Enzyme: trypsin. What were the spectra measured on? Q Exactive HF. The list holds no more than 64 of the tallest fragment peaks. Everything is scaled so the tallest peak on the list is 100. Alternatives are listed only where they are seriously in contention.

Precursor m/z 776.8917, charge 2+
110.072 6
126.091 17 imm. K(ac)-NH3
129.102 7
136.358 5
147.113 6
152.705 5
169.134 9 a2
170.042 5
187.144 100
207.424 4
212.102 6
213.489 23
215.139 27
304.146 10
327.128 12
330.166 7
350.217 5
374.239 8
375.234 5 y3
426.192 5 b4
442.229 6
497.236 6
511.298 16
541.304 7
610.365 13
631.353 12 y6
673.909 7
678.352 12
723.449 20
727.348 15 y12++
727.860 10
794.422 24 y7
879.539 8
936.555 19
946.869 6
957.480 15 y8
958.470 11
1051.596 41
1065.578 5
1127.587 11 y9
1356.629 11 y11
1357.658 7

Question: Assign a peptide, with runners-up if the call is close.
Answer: VPNDK[Acetyl]YYGAQTVR
ID confidence: 99%

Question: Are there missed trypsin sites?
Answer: No missed cleavages.

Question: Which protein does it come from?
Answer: Fumarate hydratase, mitochondrial (FH, P07954), residues 62 to 74.

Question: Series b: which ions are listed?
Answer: b4.

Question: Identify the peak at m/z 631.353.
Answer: What appears at m/z 631.353 is y6, namely the last 6 residues (GAQTVR), charge 1+.